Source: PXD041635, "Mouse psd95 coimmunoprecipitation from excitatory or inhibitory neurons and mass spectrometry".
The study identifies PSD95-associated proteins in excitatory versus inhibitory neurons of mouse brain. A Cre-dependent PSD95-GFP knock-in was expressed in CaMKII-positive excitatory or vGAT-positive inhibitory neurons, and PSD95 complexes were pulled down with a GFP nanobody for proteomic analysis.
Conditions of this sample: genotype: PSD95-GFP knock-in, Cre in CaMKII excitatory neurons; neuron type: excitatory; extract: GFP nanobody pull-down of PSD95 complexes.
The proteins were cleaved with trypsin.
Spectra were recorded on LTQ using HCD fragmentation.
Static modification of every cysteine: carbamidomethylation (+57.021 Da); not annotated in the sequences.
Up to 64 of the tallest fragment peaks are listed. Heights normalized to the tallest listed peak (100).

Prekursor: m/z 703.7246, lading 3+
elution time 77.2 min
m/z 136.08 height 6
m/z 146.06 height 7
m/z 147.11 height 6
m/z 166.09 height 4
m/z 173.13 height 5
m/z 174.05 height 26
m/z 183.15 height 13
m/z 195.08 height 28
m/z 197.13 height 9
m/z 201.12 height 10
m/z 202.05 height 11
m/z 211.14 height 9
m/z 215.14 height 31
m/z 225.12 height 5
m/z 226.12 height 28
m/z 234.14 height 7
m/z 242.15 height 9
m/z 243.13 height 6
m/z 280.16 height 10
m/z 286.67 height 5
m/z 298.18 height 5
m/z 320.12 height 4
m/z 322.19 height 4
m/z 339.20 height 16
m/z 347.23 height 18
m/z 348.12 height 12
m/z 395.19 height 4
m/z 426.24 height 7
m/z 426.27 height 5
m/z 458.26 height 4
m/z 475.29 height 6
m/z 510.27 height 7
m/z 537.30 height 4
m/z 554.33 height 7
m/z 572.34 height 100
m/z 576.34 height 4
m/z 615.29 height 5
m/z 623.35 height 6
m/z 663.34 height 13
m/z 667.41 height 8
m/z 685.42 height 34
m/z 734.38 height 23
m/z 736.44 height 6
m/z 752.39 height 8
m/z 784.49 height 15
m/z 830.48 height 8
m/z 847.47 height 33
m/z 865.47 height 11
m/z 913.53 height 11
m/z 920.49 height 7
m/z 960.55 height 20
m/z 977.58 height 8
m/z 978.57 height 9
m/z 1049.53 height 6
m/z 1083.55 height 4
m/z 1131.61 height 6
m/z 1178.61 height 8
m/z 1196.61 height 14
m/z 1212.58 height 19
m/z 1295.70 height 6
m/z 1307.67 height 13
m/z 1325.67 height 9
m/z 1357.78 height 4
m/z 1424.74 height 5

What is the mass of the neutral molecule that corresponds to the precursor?
2108.152 Da. Working: subtract the proton mass 1.00728 from the m/z, then multiply by 3.

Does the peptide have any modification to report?
Yes - dioxidation on W10.

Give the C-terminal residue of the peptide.
Lysine, K.

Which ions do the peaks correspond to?
147.11 is y1+ | 234.14 is y2+ | 347.23 is y3+ | 475.29 is y4+ | 572.34 is y5+ | 286.67 is y5++ | 685.42 is y6+ | 784.49 is y7+ | 913.53 is y8+ | 1131.61 is y9+ | 1357.78 is y11+ | 243.13 is b2+ | 752.39 is b7+ | 865.47 is b8+ | 978.57 is b9+ | 1325.67 is b11+ | 663.34 is b11++ | 1424.74 is b12+ | 458.26 is y4-NH3+ | 554.33 is y5-H2O+ | 667.41 is y6-H2O+ | 225.12 is b2-H2O+ | 734.38 is b7-H2O+ | 847.47 is b8-H2O+ | 960.55 is b9-H2O+ | 1178.61 is b10-H2O+ | 1307.67 is b11-H2O+ | 215.14 is a2+ | 173.13 is internal-LS-CO | 183.15 is internal-LP-CO | 201.12 is internal-LS | 211.14 is internal-LP | 226.12 is internal-PQ | 242.15 is internal-QL | 320.12 is internal-W[+31.9898]E-CO | 322.19 is internal-LHA | 339.20 is internal-LPQ | 348.12 is internal-W[+31.9898]E | 426.24 is internal-PQLS

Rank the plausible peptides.
ELSTLHALLW[+31.9898]EVLPQLSK
Probability: 0.90

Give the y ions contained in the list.
y1, y2, y3, y4, y5, y6, y7, y8, y9 and y11.

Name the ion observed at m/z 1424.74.
Ion b12+ is the peak at m/z 1424.74: the first 12 residues (ELSTLHALLWEV), charge 1+.

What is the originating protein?
Ras/Rap GTPase-activating protein SynGAP (Syngap1, F6SEU4), residues 688 to 705.

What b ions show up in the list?
b2, b7, b8, b9, b11 and b12.